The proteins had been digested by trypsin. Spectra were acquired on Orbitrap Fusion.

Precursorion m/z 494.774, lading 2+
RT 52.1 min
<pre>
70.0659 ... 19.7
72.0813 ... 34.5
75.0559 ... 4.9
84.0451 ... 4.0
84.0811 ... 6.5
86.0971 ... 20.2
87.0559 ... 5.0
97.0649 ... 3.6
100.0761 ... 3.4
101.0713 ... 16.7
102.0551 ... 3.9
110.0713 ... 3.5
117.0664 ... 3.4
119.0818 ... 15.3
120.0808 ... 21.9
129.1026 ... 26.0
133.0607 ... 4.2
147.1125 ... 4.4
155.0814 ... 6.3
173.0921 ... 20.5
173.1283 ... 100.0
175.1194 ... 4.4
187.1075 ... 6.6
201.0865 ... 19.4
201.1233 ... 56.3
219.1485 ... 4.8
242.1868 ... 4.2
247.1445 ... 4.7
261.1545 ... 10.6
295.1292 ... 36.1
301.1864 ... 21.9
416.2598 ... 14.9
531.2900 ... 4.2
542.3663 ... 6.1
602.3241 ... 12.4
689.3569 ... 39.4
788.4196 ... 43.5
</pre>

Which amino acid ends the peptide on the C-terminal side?
Arginine, R.

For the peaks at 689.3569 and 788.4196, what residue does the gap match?
With a residue mass of 99.0684, valine (V) matches the gap of 99.0627.

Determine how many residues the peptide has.
10 residues long.

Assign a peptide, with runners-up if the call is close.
{"TVVSADLAGR": 0.99}

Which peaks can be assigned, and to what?
72.0813 -> imm V; 86.0971 -> imm L/I; 173.1283 -> a2; 175.1194 -> y1; 187.1075 -> int(VS); 201.1233 -> b2; 416.2598 -> y4; 531.2900 -> y5; 602.3241 -> y6; 689.3569 -> y7; 788.4196 -> y8

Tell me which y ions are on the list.
y1, y4, y5, y6, y7 and y8.

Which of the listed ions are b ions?
b2.

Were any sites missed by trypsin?
None were missed.